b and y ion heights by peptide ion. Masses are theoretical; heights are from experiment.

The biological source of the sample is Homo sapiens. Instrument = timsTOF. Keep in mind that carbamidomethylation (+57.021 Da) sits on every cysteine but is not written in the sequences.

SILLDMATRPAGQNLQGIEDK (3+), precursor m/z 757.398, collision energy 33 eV
1062.541 | 30 "b20++"; 1035.536 | 48 "y19++"; 1001.545 | 57 "b9"; 978.994 | 76 "y18++";
922.452 | 100 "y17++"; 864.939 | 89 "y16++"; 802.430 | 36 "y7"; 799.418 | 95 "y15++";
763.900 | 62 "y14++"; 689.346 | 43 "y6"; 673.359 | 28 "b6"; 561.288 | 22 "y5";
542.318 | 34 "b5"

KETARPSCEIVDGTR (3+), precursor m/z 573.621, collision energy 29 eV
930.446 | 50 "b8"; 795.881 | 64 "y14++"; 789.410 | 50 "y7"; 731.359 | 93 "y13++";
722.348 | 28 "b13++"; 680.836 | 90 "y12++"; 660.367 | 13 "y6"; 567.266 | 43 "y10++";
547.283 | 100 "y5"; 530.248 | 54 "b9++"; 448.215 | 15 "y4"; 333.188 | 55 "y3"

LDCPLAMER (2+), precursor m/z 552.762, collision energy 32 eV
991.434 | 38 "y8"; 876.407 | 3 "y7"; 716.376 | 100 "y6"; 670.323 | 12 "b6";
619.323 | 26 "y5"; 599.286 | 17 "b5"; 506.239 | 18 "y4"; 486.202 | 15 "b4";
435.202 | 15 "y3"